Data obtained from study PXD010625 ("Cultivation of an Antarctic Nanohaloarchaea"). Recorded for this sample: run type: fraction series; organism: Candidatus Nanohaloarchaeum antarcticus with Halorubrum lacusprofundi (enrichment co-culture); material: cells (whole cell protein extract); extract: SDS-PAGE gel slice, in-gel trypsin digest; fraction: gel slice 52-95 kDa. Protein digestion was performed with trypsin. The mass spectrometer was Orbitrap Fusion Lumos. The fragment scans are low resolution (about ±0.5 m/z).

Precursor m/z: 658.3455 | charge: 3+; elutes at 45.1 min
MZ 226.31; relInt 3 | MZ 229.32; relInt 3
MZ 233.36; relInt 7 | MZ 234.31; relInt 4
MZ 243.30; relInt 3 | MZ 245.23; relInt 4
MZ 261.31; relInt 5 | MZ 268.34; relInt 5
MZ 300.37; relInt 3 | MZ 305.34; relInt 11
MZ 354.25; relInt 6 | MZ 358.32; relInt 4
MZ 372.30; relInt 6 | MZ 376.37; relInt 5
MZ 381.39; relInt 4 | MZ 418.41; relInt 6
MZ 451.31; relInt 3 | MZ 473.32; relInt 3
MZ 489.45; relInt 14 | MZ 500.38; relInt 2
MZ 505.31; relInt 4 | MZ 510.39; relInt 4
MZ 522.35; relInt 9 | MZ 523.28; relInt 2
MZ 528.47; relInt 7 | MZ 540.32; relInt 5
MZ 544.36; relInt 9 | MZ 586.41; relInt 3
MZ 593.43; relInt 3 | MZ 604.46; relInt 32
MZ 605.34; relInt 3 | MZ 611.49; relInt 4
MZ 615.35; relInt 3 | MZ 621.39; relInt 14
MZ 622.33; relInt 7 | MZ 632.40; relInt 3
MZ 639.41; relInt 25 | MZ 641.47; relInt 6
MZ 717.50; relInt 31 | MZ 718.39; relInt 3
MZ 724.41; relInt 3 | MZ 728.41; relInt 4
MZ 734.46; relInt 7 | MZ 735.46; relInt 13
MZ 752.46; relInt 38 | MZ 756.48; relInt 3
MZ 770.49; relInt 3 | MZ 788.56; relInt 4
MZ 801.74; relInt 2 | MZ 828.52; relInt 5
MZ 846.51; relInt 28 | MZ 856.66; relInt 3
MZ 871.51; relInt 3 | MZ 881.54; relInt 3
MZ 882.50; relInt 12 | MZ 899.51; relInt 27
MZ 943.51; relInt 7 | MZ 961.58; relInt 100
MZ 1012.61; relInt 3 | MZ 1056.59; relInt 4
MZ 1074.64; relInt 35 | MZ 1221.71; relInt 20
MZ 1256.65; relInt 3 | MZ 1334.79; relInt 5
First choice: ENQPAVLFIDEIDAIASK
Reliability: confident, 99%
Molecular formula: C88H141N21O30 | Explained intensity: 78% | Bonds covered: 12 of 17
Matched peaks: [(305.34, "y3+"), (418.41, "y4+"), (489.45, "y5+"), (245.23, "y5++"), (604.46, "y6+"), (717.50, "y7+"), (846.51, "y8+"), (961.58, "y9+"), (1074.64, "y10+"), (1221.71, "y11+"), (1334.79, "y12+"), (801.74, "y15++"), (372.30, "b3+"), (540.32, "b5+"), (639.41, "b6+"), (752.46, "b7+"), (899.51, "b8+"), (1012.61, "b9+"), (1256.65, "b11+"), (586.41, "y6-H2O+"), (828.52, "y8-H2O+"), (943.51, "y9-H2O+"), (354.25, "b3-H2O+"), (451.31, "b4-H2O+"), (522.35, "b5-H2O+"), (621.39, "b6-H2O+"), (735.46, "b7-NH3+"), (881.54, "b8-H2O+"), (882.50, "b8-NH3+"), (871.51, "a8+"), (605.34, "y6+ isotope"), (718.39, "y7+ isotope")]